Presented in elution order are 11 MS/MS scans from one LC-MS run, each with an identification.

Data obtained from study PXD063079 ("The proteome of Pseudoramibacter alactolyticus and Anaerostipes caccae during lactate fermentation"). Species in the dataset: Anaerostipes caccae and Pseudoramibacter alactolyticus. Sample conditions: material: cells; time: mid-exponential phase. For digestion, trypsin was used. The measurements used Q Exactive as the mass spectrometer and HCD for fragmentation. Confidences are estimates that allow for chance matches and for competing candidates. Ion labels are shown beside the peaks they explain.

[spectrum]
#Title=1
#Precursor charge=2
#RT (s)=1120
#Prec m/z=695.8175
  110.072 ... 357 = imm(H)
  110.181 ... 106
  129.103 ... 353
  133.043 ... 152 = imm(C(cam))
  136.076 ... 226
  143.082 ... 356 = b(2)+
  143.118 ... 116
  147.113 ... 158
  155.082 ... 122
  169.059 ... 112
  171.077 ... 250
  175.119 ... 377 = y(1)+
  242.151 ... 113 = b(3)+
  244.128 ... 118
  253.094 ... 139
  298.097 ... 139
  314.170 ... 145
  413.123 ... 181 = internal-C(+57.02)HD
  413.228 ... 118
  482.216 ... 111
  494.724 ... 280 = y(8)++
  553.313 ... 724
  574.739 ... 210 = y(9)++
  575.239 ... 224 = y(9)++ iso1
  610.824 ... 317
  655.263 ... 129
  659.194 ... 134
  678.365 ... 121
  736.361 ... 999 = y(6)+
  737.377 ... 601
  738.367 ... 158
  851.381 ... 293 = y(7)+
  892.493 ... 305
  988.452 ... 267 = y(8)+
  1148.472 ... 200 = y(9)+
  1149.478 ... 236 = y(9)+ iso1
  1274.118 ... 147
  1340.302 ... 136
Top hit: AAVC(+57.02)HDPFSTER picked at isotope +1, probability 0.99
Bond coverage: 6 of 11; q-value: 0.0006; Protein match: Ribose-5-phosphate isomerase B (rpiB, B0MG79); Observed mass: 1389.620 Da (M+1 peak)

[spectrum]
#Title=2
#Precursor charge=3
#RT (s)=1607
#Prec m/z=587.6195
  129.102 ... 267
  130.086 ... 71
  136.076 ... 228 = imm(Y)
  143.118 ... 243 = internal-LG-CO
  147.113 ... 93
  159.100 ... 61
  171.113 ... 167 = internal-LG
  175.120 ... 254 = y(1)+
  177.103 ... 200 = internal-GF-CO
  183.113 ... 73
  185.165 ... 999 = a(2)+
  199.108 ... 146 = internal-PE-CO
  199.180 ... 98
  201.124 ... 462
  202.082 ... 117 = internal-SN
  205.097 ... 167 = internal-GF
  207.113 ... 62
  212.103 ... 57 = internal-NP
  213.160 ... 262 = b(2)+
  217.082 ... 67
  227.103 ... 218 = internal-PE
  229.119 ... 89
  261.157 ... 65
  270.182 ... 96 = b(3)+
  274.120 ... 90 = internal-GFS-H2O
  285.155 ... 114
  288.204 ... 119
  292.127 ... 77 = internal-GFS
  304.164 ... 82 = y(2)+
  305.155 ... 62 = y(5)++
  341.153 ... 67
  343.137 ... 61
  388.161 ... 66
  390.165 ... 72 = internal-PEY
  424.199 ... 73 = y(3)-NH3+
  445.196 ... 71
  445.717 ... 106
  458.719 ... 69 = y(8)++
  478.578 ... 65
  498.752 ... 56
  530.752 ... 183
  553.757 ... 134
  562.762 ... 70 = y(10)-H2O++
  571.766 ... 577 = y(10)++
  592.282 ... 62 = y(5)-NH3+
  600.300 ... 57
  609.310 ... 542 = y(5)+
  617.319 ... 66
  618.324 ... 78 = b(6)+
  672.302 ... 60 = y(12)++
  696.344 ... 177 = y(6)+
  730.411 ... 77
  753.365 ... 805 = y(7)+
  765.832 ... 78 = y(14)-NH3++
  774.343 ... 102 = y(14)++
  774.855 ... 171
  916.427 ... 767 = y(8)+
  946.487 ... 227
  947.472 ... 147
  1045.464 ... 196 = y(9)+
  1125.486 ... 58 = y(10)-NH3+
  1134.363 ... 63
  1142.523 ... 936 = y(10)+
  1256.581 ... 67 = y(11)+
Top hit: VLGFSNPEYGSPAHER picked at isotope +1, probability 0.99
Bond coverage: 12 of 15; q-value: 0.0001; Protein match: HAD hydrolase, family IA, variant 3 (ANACAC_00560, B0MAI5); Observed mass: 1759.837 Da (M+1 peak)

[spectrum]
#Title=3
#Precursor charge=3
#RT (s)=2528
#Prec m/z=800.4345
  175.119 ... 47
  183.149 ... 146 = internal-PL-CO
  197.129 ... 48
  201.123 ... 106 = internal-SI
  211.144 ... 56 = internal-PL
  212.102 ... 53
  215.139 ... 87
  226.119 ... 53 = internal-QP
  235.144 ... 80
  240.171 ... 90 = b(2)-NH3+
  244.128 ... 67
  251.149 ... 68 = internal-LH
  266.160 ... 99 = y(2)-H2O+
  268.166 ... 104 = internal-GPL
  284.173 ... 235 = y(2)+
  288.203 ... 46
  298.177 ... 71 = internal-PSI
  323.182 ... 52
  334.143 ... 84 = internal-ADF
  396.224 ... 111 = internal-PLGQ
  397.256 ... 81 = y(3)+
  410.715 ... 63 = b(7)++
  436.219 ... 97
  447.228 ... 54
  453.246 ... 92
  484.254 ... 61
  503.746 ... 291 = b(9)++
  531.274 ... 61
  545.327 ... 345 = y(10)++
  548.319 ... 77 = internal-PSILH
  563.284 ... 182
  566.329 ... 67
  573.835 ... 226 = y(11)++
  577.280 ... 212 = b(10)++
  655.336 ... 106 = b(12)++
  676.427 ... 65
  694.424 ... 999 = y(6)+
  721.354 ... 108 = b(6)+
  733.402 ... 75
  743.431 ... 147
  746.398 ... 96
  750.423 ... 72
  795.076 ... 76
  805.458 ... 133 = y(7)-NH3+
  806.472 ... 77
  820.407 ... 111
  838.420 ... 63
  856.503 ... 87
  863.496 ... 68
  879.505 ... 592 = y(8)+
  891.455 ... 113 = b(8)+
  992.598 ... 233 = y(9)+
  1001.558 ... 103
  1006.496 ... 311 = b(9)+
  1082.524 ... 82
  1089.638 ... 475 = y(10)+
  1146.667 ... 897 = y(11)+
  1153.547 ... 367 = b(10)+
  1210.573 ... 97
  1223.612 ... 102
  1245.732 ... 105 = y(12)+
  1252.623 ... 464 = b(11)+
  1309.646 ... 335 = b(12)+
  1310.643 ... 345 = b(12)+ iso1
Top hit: KKEGDYVADFVGPLGQPSILHK picked at isotope +1, probability 0.99
Bond coverage: 12 of 21; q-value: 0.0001; Protein match: Oxidoreductase NAD-binding domain protein (ANACAC_02626, B0MGB6); Observed mass: 2398.282 Da (M+1 peak)

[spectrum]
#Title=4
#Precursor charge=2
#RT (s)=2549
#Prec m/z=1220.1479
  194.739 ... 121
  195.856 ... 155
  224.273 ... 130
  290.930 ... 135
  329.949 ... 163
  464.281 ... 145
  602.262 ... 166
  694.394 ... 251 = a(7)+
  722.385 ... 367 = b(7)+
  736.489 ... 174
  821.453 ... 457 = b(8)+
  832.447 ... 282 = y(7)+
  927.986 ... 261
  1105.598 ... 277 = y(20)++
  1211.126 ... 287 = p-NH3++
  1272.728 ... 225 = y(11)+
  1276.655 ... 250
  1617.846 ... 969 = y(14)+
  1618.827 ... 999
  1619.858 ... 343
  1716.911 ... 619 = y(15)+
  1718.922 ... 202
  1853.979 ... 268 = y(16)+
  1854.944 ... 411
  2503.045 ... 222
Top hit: VESGVLHVSEEVEIVGIKEETR picked at isotope +1, probability 0.90
Bond coverage: 6 of 21; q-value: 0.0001; Protein match: Elongation factor Tu (tuf, B0MHF0); Observed mass: 2438.281 Da (M+1 peak)

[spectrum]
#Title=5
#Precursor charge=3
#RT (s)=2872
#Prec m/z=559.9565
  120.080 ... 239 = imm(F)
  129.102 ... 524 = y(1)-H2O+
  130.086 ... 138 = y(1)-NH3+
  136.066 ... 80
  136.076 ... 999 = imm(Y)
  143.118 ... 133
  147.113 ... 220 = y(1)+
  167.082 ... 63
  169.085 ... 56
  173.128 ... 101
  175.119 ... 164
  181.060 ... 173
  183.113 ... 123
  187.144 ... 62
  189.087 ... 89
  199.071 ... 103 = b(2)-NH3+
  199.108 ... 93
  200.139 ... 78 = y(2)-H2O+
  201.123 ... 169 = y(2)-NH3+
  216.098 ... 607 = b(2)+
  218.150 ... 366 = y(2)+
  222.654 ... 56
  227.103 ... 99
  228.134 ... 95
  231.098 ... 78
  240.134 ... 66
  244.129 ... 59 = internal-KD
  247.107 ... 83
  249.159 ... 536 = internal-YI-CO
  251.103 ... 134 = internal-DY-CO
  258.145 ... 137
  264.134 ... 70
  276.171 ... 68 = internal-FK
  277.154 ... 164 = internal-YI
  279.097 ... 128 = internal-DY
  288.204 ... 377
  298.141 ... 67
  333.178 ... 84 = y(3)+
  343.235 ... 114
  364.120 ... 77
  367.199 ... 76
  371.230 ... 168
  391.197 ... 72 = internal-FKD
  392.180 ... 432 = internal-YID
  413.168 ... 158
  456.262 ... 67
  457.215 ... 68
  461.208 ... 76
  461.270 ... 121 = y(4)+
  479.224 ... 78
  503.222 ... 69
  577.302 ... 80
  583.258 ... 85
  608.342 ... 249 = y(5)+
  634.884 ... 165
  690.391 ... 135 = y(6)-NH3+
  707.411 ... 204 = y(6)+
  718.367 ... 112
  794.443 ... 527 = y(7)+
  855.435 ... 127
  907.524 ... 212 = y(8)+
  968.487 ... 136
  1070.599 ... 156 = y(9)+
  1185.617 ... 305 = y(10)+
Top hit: SQYIDYLSVFKDAK picked at isotope +1, probability 0.99
Bond coverage: 11 of 13; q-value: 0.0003; Protein match: DUF5105 domain-containing protein (ANACAC_01410, B0MCW8); Observed mass: 1676.848 Da (M+1 peak)

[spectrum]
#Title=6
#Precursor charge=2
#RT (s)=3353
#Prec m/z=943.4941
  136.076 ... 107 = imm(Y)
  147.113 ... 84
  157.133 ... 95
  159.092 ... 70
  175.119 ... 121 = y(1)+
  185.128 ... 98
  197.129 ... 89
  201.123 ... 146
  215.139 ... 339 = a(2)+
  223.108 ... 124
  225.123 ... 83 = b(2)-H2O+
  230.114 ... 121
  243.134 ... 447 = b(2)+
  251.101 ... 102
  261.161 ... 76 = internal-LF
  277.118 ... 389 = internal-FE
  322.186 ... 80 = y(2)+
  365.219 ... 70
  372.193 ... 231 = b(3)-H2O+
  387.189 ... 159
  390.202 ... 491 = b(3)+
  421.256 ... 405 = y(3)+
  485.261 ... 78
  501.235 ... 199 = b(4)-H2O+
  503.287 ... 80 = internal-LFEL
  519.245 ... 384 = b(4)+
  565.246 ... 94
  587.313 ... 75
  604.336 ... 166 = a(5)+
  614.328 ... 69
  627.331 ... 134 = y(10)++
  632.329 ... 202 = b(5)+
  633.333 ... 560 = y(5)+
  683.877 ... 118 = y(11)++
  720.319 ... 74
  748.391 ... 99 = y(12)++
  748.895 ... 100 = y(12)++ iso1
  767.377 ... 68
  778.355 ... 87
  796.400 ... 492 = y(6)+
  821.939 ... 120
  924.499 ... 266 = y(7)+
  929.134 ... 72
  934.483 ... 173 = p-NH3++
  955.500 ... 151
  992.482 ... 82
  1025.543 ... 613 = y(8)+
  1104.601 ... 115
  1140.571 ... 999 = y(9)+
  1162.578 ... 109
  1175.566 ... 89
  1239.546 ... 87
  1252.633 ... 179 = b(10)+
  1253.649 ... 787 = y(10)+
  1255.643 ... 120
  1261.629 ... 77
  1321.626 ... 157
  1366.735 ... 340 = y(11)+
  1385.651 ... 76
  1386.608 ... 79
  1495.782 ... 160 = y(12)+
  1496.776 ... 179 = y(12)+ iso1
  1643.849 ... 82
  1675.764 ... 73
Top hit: ELFELIDTKYPDVFR picked at isotope +1, probability 0.99
Bond coverage: 12 of 14; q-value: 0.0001; Protein match: ATP synthase subunit alpha (atpA, B0MFM7); Observed mass: 1884.974 Da (M+1 peak)

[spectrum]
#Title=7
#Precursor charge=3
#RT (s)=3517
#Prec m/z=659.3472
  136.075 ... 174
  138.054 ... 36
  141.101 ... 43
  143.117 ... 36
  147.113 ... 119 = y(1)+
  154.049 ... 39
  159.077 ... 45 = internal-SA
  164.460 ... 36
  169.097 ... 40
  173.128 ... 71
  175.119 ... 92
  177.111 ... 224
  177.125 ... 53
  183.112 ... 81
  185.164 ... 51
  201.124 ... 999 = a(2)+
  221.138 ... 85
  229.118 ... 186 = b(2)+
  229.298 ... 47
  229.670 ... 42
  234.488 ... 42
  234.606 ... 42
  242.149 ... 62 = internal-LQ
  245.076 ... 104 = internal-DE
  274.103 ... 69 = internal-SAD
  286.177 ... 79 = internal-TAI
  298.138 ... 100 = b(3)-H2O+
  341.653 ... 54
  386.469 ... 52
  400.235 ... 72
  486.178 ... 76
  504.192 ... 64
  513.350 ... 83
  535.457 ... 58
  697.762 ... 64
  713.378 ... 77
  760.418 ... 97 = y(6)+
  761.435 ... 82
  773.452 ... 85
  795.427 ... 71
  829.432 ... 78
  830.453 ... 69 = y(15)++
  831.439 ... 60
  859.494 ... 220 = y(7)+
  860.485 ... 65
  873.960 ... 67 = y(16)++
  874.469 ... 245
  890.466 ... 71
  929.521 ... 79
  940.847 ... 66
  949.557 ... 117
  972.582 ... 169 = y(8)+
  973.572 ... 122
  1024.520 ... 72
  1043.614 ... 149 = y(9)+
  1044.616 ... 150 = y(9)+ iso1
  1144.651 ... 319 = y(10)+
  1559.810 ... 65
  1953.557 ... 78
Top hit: DLSADETVTAIVDKLQEK picked at isotope +1, probability 0.90
Bond coverage: 8 of 17; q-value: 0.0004; Protein match: Electron transfer flavoprotein small subunit (ANACAC_00470, B0MA95); Observed mass: 1975.020 Da (M+1 peak)

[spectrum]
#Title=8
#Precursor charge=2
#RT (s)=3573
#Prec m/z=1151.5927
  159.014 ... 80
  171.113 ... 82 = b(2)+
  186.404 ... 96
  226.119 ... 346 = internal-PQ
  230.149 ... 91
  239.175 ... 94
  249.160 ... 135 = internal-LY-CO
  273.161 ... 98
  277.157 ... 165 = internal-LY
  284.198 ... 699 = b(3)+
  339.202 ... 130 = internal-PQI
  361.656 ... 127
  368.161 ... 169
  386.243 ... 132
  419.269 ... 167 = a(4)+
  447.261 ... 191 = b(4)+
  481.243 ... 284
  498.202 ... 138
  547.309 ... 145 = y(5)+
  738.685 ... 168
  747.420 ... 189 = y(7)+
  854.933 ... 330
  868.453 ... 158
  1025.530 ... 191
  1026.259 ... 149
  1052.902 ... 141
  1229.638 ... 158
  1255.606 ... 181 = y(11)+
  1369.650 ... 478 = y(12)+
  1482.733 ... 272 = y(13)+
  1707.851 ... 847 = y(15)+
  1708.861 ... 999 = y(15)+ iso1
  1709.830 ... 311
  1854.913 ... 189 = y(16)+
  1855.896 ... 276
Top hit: GILYFPQINTEYDSIEGTIK picked at isotope +1, probability 0.99
Bond coverage: 9 of 19; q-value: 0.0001; Protein match: Hsp90 protein (ANACAC_01070, B0MBQ0); Observed mass: 2301.171 Da (M+1 peak)

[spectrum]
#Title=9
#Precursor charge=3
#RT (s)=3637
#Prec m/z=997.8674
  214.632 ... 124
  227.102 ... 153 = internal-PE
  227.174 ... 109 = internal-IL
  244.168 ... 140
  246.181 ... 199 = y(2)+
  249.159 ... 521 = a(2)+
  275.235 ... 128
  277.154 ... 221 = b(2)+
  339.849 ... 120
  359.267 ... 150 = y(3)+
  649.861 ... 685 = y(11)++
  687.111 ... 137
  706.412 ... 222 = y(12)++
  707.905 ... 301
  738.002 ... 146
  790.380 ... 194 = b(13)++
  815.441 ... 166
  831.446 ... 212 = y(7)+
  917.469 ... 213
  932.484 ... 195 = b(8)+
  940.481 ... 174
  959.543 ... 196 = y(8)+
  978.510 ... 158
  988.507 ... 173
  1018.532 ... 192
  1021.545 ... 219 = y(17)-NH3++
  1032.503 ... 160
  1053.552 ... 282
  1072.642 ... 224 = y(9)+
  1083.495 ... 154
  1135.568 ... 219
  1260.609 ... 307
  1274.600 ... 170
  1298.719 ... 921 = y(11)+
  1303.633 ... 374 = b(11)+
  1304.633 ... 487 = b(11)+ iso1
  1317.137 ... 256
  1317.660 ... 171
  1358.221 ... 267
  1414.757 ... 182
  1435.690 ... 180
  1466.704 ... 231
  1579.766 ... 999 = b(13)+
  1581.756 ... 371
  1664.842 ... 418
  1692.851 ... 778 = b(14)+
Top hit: LYGVDDIRLEEFELPEIKDDEILVK picked at isotope +1, probability 0.90
Bond coverage: 10 of 24; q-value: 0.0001; Protein match: GroES-like protein (ANACAC_00867, B0MBE0); Observed mass: 2990.580 Da (M+1 peak)

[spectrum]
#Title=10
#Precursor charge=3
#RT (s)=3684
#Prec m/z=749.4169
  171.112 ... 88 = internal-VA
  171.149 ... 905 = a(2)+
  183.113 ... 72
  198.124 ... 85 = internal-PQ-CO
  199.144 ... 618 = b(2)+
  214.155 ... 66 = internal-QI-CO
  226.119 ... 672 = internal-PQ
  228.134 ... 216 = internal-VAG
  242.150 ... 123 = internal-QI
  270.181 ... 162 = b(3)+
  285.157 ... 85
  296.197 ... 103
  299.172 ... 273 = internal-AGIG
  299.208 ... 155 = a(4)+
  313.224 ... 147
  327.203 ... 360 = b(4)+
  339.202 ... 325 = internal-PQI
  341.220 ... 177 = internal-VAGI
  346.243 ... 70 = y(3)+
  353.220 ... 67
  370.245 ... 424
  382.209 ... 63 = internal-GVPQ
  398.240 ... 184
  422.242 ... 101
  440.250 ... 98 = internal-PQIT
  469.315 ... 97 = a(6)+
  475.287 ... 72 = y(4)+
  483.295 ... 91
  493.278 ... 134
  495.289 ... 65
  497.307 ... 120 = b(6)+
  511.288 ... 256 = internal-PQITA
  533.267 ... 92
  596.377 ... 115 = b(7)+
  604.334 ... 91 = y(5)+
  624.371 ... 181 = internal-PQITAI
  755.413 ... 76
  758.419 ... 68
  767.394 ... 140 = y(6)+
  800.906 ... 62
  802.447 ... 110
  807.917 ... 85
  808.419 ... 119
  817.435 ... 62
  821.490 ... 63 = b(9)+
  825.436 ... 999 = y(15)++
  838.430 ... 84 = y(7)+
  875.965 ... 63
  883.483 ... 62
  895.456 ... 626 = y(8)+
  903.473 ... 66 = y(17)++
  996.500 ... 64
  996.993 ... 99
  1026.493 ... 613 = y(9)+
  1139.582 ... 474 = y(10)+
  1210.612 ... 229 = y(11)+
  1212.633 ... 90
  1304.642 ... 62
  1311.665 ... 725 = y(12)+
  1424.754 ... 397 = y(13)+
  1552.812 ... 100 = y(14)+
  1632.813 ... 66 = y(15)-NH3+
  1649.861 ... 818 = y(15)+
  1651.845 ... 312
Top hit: VVAGIGVPQITAIMGAYEEAKK picked at isotope +1, probability 0.99
Bond coverage: 18 of 21; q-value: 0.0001; Protein match: Inosine-5'-monophosphate dehydrogenase (guaB, B0MGB3); Observed mass: 2245.229 Da (M+1 peak)

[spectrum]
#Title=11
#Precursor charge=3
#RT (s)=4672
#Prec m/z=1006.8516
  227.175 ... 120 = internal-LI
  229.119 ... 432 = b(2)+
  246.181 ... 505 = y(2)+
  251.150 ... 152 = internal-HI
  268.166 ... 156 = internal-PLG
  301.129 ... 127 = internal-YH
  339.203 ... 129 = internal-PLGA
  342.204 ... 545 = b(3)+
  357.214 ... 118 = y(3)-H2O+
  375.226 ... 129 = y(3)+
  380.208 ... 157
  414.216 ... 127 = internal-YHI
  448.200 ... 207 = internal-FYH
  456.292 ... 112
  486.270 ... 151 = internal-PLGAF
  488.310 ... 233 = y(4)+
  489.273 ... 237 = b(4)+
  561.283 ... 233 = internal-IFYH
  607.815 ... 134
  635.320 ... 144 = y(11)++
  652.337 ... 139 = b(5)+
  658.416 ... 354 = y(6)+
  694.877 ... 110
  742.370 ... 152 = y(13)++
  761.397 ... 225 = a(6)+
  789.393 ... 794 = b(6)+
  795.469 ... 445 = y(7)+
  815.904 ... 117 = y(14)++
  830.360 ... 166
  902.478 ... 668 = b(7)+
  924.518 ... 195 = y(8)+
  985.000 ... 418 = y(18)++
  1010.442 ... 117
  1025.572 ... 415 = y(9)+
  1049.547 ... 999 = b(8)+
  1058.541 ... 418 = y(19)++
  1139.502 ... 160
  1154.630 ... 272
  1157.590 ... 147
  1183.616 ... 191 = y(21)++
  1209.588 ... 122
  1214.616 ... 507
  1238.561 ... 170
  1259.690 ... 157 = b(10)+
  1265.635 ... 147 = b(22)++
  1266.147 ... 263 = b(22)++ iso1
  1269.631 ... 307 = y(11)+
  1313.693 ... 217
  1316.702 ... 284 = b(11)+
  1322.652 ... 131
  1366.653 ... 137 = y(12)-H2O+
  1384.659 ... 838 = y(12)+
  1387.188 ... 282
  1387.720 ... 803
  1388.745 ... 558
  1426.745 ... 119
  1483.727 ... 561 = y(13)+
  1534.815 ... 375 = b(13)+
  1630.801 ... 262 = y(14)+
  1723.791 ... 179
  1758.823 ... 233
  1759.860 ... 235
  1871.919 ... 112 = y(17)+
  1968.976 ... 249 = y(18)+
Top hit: DLIFYHIFPLGAFVDDETEHGILEVK picked at isotope +1, probability 0.99
Bond coverage: 21 of 25; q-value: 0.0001; Protein match: Alpha amylase, catalytic domain protein (ANACAC_00945, B0MC02); Observed mass: 3017.533 Da (M+1 peak)